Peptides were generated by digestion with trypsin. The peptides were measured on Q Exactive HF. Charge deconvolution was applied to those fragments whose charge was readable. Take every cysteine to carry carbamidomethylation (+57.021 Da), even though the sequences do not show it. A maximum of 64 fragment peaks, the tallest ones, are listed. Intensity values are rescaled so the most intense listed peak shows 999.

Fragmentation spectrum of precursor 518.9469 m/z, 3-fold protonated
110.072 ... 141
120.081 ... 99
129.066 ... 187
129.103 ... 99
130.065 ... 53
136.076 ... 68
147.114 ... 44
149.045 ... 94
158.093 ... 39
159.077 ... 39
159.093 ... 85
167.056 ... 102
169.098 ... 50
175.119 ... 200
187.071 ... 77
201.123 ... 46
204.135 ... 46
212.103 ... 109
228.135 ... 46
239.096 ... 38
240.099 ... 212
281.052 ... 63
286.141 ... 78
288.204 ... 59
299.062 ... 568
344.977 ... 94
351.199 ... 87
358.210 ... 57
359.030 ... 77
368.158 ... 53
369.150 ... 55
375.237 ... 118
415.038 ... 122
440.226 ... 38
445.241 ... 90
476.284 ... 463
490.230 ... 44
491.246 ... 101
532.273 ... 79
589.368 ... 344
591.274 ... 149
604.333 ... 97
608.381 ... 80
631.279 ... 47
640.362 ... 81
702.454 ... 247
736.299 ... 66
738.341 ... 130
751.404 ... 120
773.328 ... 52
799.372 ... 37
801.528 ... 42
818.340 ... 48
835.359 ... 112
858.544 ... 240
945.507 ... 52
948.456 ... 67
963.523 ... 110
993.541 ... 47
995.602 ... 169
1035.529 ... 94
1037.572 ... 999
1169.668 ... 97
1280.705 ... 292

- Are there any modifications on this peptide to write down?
  Negative.

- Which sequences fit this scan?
  1. EQQSSHGVLLTSLR (0.99)

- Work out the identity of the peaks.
  175.119 y1; 288.204 y2; 375.237 y3; 476.284 y4; 589.368 y5; 702.454 y6; 801.528 y7; 858.544 y8; 995.602 y9; 1169.668 y11; 158.093 y1-NH3; 358.210 y3-NH3; 1280.705 y12-NH3; 640.362 y12-H2O++; 240.099 b2-H2O; 368.158 b3-H2O; 736.299 b7-H2O; 369.150 b7-NH3++; 948.456 b9-H2O; 110.072 H immonium

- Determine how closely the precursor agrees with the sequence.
  Since the calculated m/z is 518.9460, the error works out to +1.7 ppm.

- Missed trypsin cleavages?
  No site was missed.